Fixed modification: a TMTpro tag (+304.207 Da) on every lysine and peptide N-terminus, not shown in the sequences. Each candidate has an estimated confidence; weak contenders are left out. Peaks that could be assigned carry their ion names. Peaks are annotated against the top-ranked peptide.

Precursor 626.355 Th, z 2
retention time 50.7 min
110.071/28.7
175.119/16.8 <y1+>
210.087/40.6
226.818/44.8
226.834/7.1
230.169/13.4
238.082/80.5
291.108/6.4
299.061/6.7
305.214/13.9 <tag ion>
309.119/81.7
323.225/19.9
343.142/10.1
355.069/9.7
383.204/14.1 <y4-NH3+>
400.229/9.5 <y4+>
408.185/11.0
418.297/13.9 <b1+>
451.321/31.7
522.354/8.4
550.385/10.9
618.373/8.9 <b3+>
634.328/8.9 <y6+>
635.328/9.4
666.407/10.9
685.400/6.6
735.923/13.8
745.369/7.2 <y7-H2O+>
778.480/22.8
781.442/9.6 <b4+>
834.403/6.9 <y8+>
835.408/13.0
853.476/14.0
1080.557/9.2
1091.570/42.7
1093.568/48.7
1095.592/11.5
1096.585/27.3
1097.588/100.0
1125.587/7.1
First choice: IAEYAPGAR, probability 90%
Formula: C50[13C]7H91N13[15N]2O16
Calculated mass: 1250.6944 Da
Neutral mass: 1250.695 Da
Order not fixed by the main ion series: A2-E3, P6-A8

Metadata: Proteins were cut into peptides with trypsin. Data were collected on Orbitrap Fusion Lumos.